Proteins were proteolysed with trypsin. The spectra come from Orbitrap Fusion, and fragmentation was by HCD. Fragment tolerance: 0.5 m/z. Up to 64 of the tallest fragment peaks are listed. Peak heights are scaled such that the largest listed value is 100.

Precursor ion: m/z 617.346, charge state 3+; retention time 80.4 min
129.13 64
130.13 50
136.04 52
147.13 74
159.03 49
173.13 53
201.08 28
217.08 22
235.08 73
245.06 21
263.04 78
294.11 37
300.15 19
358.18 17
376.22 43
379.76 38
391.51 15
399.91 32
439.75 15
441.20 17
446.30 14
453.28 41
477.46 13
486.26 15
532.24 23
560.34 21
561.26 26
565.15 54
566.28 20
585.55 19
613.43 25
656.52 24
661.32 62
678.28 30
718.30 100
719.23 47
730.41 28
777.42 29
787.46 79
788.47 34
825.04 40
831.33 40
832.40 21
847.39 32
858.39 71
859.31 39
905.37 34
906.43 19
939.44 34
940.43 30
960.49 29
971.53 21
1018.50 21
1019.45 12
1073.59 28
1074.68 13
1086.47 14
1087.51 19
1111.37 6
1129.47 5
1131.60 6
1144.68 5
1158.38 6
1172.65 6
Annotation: y1 +K = 147.13, y13 2+ = 730.41, y14 2+ +N = 787.46, b8 = 905.37, b8 2+ = 453.28, b9 +L = 1018.50, immonium Y = 136.04, b8 13C = 906.43, b9 13C = 1019.45
Peptide call: YINKLSGELIDITDKK
Posterior probability: 99%
Other contenders: -
Chemical formula: C83H140N20O27
Matched intensity: 18%
Bonds covered: 5 of 15
Observed mass: 1849.016 Da
Order not fixed by the main ion series: Y1-I2, K4-E8, I10-K15